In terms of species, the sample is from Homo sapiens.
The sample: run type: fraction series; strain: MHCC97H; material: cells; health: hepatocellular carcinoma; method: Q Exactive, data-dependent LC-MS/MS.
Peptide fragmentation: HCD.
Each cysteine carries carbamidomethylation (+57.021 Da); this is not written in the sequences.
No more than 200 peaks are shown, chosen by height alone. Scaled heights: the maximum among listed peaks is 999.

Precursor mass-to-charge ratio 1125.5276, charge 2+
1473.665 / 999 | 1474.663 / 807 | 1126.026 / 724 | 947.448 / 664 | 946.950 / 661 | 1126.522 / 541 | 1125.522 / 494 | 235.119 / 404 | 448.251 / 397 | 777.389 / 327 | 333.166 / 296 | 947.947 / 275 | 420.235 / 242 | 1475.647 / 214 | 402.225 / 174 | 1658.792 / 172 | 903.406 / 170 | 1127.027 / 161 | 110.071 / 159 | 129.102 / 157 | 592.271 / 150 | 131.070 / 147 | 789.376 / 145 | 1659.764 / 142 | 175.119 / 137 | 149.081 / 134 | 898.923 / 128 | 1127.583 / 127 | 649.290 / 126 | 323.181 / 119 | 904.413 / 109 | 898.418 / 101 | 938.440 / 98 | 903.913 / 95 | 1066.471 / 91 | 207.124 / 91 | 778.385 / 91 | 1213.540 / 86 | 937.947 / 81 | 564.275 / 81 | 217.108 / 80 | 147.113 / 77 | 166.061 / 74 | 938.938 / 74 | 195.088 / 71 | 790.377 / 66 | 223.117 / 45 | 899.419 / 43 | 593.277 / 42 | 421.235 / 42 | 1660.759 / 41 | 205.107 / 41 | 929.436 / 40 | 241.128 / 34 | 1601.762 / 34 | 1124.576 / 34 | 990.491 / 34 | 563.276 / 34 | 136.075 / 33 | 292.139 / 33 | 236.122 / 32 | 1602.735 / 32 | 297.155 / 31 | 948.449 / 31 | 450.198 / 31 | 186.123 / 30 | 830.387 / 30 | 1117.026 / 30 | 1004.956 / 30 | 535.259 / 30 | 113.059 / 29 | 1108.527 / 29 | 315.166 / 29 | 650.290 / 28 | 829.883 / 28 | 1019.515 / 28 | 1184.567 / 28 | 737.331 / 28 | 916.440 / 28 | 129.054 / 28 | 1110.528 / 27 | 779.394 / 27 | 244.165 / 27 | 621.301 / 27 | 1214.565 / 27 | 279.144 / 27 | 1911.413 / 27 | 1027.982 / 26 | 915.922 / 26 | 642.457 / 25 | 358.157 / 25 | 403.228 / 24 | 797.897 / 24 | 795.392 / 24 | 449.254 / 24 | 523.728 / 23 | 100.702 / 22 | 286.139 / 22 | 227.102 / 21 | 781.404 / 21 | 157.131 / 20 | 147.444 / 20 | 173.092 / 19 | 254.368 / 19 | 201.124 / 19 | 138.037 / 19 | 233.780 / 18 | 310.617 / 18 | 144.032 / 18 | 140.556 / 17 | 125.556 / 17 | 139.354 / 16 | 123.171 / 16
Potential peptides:
1) LEDPHGKPYFYNPEDSSVR	99%
Calculated monoisotopic mass: 2249.0389 Da | Precursor error: +0.8 ppm | Explained intensity: 76% | Bond coverage: 12 of 18 | Protein: Rho GTPase-activating protein 27 (ARHGAP27, Q6ZUM4) | Position in protein: 420-438
Peaks accounted for: y1 175.119 | y4 448.251 | y5 563.276 | y7 789.376 | y8 903.406 | y9 1066.471 | y10 1213.540 | y12 1473.665 | y12^2+ 737.331 | y13 1601.762 | y14 1658.792 | y14^2+ 829.883 | y15^2+ 898.418 | y16^2+ 946.950 | b3 358.157 | b5 592.271 | b6 649.290 | b7 777.389 | b10 1184.567 | y16-H2O^2+ 937.947 | b9-H2O 1019.515 | a5 564.275 | a6 621.301 | prec-NH3^2+ 1117.026 | prec^2+ 1125.522 | int GK 186.123 | int HG 195.088 | int PH-CO 207.124 | int PE 227.102 | int PH 235.119 | int PHG 292.139 | int HGK 323.181 | int PHGK 420.235 | Imm-H 110.071 | Imm-Y 136.075 | int PH iso1 236.122 | int PHGK iso1 421.235 | y4 iso1 449.254 | b5 iso1 593.277 | b6 iso1 650.290 | y7 iso1 790.377 | y14^2+ iso1 830.387 | y15^2+ iso1 898.923 | y15^2+ iso2 899.419 | y8 iso1 904.413 | y16-H2O^2+ iso1 938.440 | y16-H2O^2+ iso2 938.938 | y16^2+ iso1 947.448 | y16^2+ iso2 947.947 | y16^2+ iso3 948.449 | prec^2+ iso1 1126.026 | prec^2+ iso2 1126.522 | prec^2+ iso3 1127.027 | y12 iso1 1474.663